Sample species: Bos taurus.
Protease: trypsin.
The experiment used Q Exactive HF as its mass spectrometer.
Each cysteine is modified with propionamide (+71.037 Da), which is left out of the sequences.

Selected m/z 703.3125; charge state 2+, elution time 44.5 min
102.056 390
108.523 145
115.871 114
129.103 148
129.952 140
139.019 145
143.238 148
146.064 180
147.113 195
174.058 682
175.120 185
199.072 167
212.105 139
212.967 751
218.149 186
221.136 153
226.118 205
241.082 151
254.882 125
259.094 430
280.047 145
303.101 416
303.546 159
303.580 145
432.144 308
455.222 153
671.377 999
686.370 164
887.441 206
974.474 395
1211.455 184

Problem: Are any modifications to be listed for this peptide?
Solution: Yes, list acetylation on the N-terminus.

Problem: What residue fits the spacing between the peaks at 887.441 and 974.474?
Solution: The spacing comes out at 87.033. That corresponds to serine (S), residue mass 87.032.

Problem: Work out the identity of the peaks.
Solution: 102.06 immonium E, 129.10 y1-18, 146.06 a1, 147.11 y1, 174.06 b1, 218.15 y2, 226.12 int(PQ), 241.08 int(EE-18), 259.09 int(EE), 303.10 b2, 432.14 b3, 671.38 y6, 887.44 y8, 974.47 y9

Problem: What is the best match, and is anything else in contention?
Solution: [+42.0106]-MEESSEPQLDAK, probability 0.99

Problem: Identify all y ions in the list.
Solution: y1, y2, y6, y8 and y9.